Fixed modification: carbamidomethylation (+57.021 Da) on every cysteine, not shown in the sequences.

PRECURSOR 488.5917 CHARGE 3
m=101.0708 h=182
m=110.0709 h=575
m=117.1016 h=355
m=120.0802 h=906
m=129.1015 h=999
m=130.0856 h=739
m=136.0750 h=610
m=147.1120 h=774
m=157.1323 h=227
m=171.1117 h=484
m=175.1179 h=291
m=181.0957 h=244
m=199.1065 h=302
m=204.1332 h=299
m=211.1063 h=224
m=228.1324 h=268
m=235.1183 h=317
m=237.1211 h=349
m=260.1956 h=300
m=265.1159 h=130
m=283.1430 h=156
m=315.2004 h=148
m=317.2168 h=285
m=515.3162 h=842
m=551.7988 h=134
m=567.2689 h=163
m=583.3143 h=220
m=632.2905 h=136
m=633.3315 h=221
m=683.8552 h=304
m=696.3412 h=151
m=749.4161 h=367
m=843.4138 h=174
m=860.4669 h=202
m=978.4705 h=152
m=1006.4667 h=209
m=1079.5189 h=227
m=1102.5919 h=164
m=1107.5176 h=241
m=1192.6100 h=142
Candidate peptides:
#1 PTYFQRPENALK (0.99)
PTMs: none
Monoisotopic mass: 1462.7569 Da
Precursor mass error: -2.5 ppm
Matched intensity: 53%
Bonds covered: 6 of 11
Order not shown by the fragments: F4-N9
Peak assignments:
ion	m/z
Imm-Q	101.0708
Imm-F	120.0802
y1-H2O+	129.1015
y1-NH3+	130.0856
Imm-Y	136.0750
y1+	147.1120
a2+	171.1117
b2-H2O+	181.0957
b2+	199.1065
internal TY-CO	237.1211
y2+	260.1956
internal TY	265.1159
y9++	551.7988
b9++	567.2689
y10++	633.3315
y11++	683.8552
y9+	1102.5919

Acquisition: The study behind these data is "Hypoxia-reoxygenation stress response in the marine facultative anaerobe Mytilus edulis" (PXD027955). Material from Mytilus edulis was analysed. Recorded for this sample: material: digestive gland mitochondria; extract: phosphoprotein enrichment; treatment: normoxic control. Proteolysis: trypsin. MS instrument: Q Exactive.